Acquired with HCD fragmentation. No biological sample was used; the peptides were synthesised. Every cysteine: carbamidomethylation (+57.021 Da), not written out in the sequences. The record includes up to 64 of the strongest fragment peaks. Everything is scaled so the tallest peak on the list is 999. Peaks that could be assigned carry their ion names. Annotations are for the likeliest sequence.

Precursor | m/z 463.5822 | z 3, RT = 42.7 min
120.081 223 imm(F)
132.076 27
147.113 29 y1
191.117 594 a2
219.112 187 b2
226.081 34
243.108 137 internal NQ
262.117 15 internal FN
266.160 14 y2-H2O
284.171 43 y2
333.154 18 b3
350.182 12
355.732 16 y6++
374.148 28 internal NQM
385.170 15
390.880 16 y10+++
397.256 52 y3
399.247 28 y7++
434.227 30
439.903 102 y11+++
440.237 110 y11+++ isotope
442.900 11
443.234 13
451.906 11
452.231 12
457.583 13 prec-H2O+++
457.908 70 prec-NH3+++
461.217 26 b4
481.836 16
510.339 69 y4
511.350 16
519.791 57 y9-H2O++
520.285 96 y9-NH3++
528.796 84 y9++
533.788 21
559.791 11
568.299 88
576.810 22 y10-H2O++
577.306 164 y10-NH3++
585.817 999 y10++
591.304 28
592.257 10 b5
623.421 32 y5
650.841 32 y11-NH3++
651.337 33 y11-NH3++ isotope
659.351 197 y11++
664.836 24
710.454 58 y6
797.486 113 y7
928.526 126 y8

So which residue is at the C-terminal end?
Lysine (K)

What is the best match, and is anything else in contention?
AFNQMSSLLLHK (confidence 99%)